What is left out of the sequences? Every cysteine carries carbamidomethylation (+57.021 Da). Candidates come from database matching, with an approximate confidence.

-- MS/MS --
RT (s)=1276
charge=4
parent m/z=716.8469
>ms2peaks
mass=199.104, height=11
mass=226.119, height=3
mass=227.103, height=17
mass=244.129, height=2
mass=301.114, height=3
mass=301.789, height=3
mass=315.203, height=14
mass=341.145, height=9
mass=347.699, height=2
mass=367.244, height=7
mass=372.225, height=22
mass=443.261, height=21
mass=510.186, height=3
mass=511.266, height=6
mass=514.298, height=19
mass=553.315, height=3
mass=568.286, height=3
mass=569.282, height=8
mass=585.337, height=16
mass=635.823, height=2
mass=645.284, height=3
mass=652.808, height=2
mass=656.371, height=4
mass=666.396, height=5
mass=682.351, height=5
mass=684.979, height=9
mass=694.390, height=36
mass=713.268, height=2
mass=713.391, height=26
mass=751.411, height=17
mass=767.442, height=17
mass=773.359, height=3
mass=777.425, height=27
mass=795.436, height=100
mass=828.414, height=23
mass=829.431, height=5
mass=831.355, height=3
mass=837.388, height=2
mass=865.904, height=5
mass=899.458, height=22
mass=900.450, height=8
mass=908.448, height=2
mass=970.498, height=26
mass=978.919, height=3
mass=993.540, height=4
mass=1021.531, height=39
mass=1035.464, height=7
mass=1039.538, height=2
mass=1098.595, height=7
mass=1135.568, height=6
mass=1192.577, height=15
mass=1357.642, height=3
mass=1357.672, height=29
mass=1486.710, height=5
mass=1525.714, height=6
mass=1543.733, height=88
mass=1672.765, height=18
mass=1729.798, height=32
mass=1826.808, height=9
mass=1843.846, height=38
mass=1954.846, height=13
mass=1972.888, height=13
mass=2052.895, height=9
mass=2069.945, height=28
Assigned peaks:
  315.203 y3
  372.225 y4
  443.261 y5
  514.298 y6
  585.337 y7
  656.371 y8
  713.391 y9
  828.414 y10
  899.458 y11
  970.498 y12
  1098.595 y13
  635.823 y15++
  1357.672 y16
  1486.710 y17
  1543.733 y18
  1672.765 y19
  1729.798 y20
  1843.846 y21
  1972.888 y22
  2069.945 y23
  1035.464 y23++
  367.244 b3
  694.390 b6
  347.699 b6++
  795.436 b7
  1021.531 b9
  511.266 b9++
  1135.568 b10
  568.286 b10++
  1192.577 b11
  1525.714 y18-H2O
  1826.808 y21-NH3
  1954.846 y22-H2O
  2052.895 y23-NH3
  777.425 b7-H2O
  652.808 b12-NH3++
  666.396 a6
  767.442 a7
  993.540 a9
  226.119 internal AGP
  227.103 internal PE
  244.129 internal DK
  301.114 internal ENG
  341.145 internal PEN
  682.351 internal PRPTET
Candidate sequences:
1. LPRPTETPENGEGESGDKAADGAAAAGPAK	99%
Chemical formula: C118H190N36O47
Matched intensity: 89%
Bonds covered: 22 of 29
Species: Sordaria macrospora
Observed mass: 2863.358 Da
Residues whose order the peaks leave open: L1-R3, P4-E6, G16-D17, P28-K30

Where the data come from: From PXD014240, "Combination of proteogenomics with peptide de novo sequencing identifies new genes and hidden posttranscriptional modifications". Source species: Sordaria macrospora. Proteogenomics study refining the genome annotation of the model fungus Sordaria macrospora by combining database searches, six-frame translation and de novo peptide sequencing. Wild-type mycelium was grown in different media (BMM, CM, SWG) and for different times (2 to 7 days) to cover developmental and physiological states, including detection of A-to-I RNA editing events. The proteins had been digested by trypsin.